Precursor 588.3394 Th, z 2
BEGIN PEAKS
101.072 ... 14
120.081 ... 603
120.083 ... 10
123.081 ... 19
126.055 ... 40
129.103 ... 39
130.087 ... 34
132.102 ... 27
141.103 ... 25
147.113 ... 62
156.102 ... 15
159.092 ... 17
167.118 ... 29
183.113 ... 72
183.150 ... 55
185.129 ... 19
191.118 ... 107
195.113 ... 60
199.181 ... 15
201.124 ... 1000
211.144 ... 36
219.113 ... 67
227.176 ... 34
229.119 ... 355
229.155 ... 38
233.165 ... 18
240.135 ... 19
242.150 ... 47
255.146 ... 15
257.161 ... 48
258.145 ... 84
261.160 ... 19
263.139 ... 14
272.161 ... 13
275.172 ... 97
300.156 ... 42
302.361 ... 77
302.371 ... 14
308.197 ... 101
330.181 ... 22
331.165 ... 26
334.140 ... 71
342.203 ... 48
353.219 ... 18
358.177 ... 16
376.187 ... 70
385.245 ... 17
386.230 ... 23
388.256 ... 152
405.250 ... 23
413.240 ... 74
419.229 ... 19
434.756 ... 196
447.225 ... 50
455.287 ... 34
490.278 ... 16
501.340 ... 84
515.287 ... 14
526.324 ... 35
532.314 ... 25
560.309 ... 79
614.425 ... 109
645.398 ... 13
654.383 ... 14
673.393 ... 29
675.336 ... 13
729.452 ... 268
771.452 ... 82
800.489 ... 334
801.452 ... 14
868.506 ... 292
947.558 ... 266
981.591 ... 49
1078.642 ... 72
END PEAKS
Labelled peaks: 147.113 [y1 +K]; 275.172 [y2 +Q]; 388.256 [y3 +L]; 501.340 [y4 +L]; 614.425 [y5 +L]; 729.452 [y6 +D]; 800.489 [y7 +A]; 947.558 [y8 +F]; 229.119 [b2 +DL]; 376.187 [b3 +F]; 447.225 [b4 +A]; 675.336 [b6 +DL]; 129.103 [y1-18]; 130.087 [y1-17]; 257.161 [y2-18]; 258.145 [y2-17]; 358.177 [b3-18]; 201.124 [a2]; 419.229 [a4]; 191.118 [int. FA-28]; 199.181 [int. LL-28]; 219.113 [int. FA]; 227.176 [int. LL]; 233.165 [int. LF-28]; 242.150 [int. LQ]; 261.160 [int. LF]; 300.156 [int. ADL]; 334.140 [int. FAD]; 342.203 [int. DLL]; 413.240 [int. ADLL]; 455.287 [int. DLLL]; 101.072 [immonium Q]; 120.081 [immonium F]
Sequence: DLFADLLLQK (confidence 0.99)
Mods: none | Error: +3.8 ppm | Matched intensity: 71% | Cleavages seen: 8 of 9 | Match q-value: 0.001 | Residues whose order the peaks leave open: D1-L2

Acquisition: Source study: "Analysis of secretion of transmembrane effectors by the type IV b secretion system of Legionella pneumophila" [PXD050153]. The sample was taken from Legionella pneumophila. Protease: trypsin. Acquisition: HCD on Q Exactive.